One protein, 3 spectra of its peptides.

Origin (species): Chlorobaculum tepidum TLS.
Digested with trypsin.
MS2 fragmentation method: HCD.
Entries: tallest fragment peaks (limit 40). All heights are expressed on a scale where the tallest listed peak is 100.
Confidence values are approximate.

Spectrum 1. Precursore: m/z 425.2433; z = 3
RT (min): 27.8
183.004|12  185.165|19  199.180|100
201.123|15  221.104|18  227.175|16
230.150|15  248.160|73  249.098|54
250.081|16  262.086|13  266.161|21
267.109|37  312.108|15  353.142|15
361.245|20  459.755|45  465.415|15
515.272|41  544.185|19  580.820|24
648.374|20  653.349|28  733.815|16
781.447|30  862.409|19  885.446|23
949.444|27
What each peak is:
199.180	a2
227.175	b2
230.150	y2-H2O
248.160	y2
249.098	int(EH-H2O)
266.161	int(HK)
267.109	int(EH)
361.245	y3
459.755	y7²⁺
515.272	y8-H2O²⁺
580.820	y9²⁺
653.349	y5
781.447	y6
Proposed peptide: LIEHKEYITK
Conf.: secure
Also possible: none

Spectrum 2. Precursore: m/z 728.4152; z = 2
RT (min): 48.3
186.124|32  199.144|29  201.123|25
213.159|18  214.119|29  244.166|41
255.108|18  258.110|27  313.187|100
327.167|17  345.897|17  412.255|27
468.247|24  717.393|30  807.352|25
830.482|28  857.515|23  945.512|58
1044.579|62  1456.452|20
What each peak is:
186.124	int(VN-CO)
199.144	b2
214.119	int(VN)
244.166	y2
313.187	b3
412.255	b4
717.393	y6
830.482	y7
945.512	y8
1044.579	y9
Proposed peptide: VVNVVDLMTLQPK
Conf.: secure
Also possible: none

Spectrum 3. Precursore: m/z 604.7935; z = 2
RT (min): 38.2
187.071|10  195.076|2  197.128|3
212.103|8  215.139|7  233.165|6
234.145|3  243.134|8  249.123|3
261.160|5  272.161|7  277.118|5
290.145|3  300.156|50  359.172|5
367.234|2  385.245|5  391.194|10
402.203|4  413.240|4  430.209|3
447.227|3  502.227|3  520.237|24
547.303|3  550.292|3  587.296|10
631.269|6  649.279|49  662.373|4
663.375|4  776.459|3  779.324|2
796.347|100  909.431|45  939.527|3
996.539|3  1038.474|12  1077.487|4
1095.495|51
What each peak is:
187.071	int(GE)
215.139	int(EL-CO)
233.165	int(LF-CO)
243.134	int(EL)
249.123	int(FE-CO)
261.160	int(LF)
272.161	a3
277.118	int(FE)
290.145	y2
300.156	b3
385.245	a4
391.194	y3
413.240	b4
447.227	int(GELF)
502.227	y4-H2O
520.237	y4
631.269	y5-H2O
649.279	y5
779.324	y6-NH3
796.347	y6
909.431	y7
1038.474	y8
1077.487	y9-H2O
1095.495	y9
Proposed peptide: LGELFEETDR
Conf.: secure
Also possible: none

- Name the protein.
  Probable phosphoketolase (CT1524, Q8KCA0).

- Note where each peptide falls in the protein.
  LGELFEETDR (430-439), VVNVVDLMTLQPK (655-667), LIEHKEYITK (767-776).

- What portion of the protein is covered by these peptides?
  The protein has 791 residues and they cover 33 of them (4%).